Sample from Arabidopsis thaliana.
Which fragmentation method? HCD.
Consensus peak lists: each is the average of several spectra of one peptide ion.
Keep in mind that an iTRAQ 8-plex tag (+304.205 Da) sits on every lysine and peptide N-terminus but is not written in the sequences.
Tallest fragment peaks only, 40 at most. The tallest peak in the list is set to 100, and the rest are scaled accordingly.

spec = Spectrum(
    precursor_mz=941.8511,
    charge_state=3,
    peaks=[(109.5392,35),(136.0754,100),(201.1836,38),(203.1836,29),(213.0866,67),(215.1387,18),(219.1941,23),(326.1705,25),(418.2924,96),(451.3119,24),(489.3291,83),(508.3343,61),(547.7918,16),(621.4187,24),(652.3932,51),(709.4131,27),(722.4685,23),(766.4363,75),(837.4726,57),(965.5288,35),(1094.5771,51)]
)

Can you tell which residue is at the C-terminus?
Lysine, written K.

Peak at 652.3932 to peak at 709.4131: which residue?
Peak-to-peak difference 57.0199; matches glycine (G), residue mass 57.0215.

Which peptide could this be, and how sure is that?
1. LAYGGAQEYFGITPDLTTLGK: very high

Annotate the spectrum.
136.0754: immonium Y, 213.0866: internal-PD, 215.1387: internal-IT, 326.1705: internal-PDL, 418.2924: b1, 451.3119: y1, 489.3291: b2, 508.3343: y2, 621.4187: y3, 652.3932: b3, 709.4131: b4, 722.4685: y4, 766.4363: b5, 837.4726: b6, 965.5288: b7, 1094.5771: b8

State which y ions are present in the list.
y1, y2, y3 and y4.